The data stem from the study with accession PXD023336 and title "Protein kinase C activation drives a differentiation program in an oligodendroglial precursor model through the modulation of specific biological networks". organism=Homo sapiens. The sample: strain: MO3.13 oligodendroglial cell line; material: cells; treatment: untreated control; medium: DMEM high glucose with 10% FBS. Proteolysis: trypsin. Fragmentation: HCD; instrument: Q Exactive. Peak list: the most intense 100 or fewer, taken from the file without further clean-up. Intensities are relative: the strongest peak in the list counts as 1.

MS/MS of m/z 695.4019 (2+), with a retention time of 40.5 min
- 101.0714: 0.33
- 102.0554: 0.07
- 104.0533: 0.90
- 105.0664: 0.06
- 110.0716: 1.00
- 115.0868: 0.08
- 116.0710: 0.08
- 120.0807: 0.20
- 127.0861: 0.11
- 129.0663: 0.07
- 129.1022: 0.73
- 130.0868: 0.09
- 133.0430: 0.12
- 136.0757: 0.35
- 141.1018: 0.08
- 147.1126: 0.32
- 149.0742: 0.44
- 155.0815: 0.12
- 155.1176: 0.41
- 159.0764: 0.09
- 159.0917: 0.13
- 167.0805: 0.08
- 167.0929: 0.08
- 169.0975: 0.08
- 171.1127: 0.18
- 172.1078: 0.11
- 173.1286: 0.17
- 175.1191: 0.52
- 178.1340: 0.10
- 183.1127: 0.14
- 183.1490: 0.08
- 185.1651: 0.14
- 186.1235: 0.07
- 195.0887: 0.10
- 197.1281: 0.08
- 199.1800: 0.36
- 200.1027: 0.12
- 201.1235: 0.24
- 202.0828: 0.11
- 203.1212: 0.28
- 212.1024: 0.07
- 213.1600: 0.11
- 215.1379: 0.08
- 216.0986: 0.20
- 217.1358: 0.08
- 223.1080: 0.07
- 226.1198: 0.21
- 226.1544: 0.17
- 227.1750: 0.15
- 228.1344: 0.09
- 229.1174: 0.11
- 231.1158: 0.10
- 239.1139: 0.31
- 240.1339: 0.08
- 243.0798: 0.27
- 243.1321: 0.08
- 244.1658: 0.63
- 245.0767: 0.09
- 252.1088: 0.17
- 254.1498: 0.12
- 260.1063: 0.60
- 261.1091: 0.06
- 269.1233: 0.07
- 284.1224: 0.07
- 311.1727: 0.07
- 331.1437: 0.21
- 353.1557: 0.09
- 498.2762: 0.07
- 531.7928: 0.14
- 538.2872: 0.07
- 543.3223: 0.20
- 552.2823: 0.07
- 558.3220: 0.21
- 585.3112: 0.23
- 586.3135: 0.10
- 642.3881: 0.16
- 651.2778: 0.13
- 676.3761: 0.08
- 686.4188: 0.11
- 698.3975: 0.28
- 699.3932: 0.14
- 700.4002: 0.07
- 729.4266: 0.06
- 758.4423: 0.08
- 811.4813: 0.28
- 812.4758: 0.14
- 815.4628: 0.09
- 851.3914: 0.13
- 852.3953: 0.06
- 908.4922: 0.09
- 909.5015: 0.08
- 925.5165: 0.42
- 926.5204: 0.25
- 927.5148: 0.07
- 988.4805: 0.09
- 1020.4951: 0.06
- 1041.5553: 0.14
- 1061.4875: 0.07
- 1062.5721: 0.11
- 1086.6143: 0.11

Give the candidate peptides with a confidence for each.
LLTHNLLSSHVR, 0.99

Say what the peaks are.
{"110.0716": "H immonium", "175.1191": "y1", "199.1800": "a2", "227.1750": "b2", "353.1557": "int. THN", "498.2762": "y4", "531.7928": "y9 2+", "585.3112": "y5", "586.3135": "y5 isotope", "698.3975": "y6", "811.4813": "y7", "908.4922": "y8-NH3", "909.5015": "y8-NH3 isotope", "925.5165": "y8", "926.5204": "y8 isotope", "1062.5721": "y9"}

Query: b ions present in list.
b2.

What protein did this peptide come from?
Multifunctional methyltransferase subunit TRM112-like protein (TRMT112, Q9UI30), residues 3 to 14.

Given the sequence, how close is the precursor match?
Theory gives m/z 695.4017; the error is then +0.3 ppm.